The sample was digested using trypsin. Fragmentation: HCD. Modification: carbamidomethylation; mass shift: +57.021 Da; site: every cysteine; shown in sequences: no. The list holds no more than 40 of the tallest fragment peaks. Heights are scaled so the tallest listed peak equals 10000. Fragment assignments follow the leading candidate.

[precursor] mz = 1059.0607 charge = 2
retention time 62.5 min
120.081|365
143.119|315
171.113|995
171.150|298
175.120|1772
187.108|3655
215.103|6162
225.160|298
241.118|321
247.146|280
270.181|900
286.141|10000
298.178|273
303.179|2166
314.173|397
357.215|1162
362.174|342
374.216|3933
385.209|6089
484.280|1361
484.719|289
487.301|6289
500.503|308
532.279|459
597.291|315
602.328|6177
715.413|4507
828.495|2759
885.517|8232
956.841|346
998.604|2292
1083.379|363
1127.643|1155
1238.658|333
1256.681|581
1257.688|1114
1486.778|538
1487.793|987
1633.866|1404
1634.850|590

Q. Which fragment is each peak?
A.
286.141	b3
885.517	y8
487.301	y4
602.328	y5
215.103	b2
385.209	b4
715.413	y6
374.216	y3
187.108	a2
828.495	y7
998.604	y9
303.179	y2
175.120	y1
484.280	b5
357.215	a4
1127.643	y10
171.113	VA internal
270.181	VAV internal
1256.681	y11
1486.778	y13
120.081	imm(F)
143.119	VA-CO internal
247.146	VF internal

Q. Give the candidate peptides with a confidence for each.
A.
#1 DVAVVFTEEELGLLDLAQR (prob. 99%)

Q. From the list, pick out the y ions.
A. y1, y2, y3, y4, y5, y6, y7, y8, y9, y10, y11 and y13.

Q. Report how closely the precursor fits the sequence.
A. The calculated m/z is 1059.0599, so the error is +0.8 ppm.

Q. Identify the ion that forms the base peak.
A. The peak at m/z 286.141 comes from b3, that is, the first 3 residues (DVA), charge 1+.